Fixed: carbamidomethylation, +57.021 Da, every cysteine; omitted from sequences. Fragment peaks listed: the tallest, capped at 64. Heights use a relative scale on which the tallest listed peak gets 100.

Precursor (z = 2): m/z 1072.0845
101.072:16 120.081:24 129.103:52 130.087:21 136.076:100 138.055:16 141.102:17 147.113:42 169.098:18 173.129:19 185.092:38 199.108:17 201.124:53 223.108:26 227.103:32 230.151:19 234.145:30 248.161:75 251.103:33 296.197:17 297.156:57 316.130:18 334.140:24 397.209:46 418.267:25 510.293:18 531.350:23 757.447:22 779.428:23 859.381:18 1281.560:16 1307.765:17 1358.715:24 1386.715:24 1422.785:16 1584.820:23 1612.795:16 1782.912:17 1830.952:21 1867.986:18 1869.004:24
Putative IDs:
1) LSISGTYDLTSILPELGITK and a sodium ion in place of a proton (+21.982 Da), position not fixed by the fragments | 40%
2) something unlisted | 60%
Ion assignments:
101.072 16 n/a
120.081 24 n/a
129.103 52 y1-H2O
130.087 21 y1-NH3
136.076 100 immonium Y
138.055 16 n/a
141.102 17 n/a
147.113 42 y1
169.098 18 n/a
173.129 19 a2
185.092 38 n/a
199.108 17 internal PE-CO
201.124 53 b2
223.108 26 n/a
227.103 32 internal PE
230.151 19 y2-H2O
234.145 30 n/a
248.161 75 y2
251.103 33 n/a
296.197 17 b3-H2O
297.156 57 n/a
316.130 18 n/a
334.140 24 n/a
397.209 46 internal PELG
418.267 25 y4
510.293 18 internal PELGI
531.350 23 y5
757.447 22 y7
779.428 23 n/a
859.381 18 b8
1281.560 16 n/a
1307.765 17 n/a
1358.715 24 a13
1386.715 24 b13
1422.785 16 n/a
1584.820 23 n/a
1612.795 16 n/a
1782.912 17 b17
1830.952 21 n/a
1867.986 18 n/a
1869.004 24 n/a

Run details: The sample derives from Equus caballus. Recorded for this sample: material: synovial fluid; extract: native (no depletion). The peptides come from proteins digested with trypsin. Source instrument: Q Exactive.